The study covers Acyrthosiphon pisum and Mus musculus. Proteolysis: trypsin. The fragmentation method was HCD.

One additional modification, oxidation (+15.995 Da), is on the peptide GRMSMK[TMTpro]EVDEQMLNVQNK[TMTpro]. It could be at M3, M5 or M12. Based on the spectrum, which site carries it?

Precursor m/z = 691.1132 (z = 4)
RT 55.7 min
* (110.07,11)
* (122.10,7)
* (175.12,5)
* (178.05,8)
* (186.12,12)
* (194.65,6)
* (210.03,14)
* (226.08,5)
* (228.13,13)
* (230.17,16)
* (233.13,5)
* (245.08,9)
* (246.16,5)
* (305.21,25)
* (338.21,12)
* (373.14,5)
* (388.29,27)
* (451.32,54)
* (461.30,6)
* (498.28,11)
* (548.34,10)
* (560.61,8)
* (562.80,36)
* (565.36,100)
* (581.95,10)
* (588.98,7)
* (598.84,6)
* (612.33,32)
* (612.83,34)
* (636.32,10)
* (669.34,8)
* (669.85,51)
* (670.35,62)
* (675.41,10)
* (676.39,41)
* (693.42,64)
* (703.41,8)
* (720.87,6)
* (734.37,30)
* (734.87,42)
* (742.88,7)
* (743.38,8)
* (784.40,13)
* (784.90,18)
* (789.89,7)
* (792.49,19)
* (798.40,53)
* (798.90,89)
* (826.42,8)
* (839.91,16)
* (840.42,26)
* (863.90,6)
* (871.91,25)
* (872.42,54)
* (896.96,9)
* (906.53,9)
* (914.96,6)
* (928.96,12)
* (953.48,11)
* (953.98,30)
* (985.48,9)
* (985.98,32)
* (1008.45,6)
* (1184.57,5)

The modified residue is M12: GRMSMK[TMTpro]EVDEQM[Oxidation]LNVQNK[TMTpro]. The site that agrees with b_7 2+ at 562.80, b_9 2+ at 669.85 and b_11 2+ at 798.40 is M12 and not M5. Placement on M12 fits b_7 2+ at 562.80, b_9 2+ at 669.85 and b_11 2+ at 798.40; placement on M3 does not.

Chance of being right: 99%
Peaks accounted for:
228.13: int. LN
245.08: int. DE
305.21: whole tag
373.14: int. DEQ
451.32: y_1
498.28: b_6 2+
548.34: y_2-NH3
562.80: b_7 2+
565.36: y_2
612.33: b_8 2+
612.83: b_8 2+ M+1
669.85: b_9 2+
670.35: b_9 2+ M+1
675.41: y_3-H2O
676.39: y_3-NH3
693.42: y_3
734.37: b_10 2+
734.87: b_10 2+ M+1
792.49: y_4
798.40: b_11 2+
798.90: b_11 2+ M+1
871.91: b_12 2+
906.53: y_5
985.48: b_14 2+